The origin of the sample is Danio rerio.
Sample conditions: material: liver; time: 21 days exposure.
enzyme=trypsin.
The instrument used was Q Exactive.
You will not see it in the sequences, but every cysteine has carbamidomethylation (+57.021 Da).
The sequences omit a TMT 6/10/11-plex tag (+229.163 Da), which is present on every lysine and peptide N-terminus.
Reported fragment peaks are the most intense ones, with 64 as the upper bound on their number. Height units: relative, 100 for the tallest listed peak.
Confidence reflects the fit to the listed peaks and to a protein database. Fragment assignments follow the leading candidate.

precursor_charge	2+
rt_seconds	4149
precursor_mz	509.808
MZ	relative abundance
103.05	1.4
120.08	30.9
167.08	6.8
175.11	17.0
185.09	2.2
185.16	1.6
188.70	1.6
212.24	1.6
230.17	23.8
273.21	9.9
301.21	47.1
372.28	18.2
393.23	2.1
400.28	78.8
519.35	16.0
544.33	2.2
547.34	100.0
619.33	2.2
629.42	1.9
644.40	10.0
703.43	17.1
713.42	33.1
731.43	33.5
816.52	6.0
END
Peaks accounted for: 175.11: y2 +VG, 301.21: b1 +A, 400.28: b2 +V, 547.34: b3 +F, 644.40: b4 +P, 731.43: b5 +S, 713.42: b5-H2O, 273.21: a1, 372.28: a2, 519.35: a3, 703.43: a5, 167.08: PS-H2O internal, 185.09: PS internal, 120.08: imm. F, 230.17: tag ion
Top hit: AVFPSIVG
Confidence: 99%
PTMs: only the fixed ones
Calculated mass: 1017.6062 Da
Bonds covered: 6 of 7
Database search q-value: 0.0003
Termini: one end was not made by the enzyme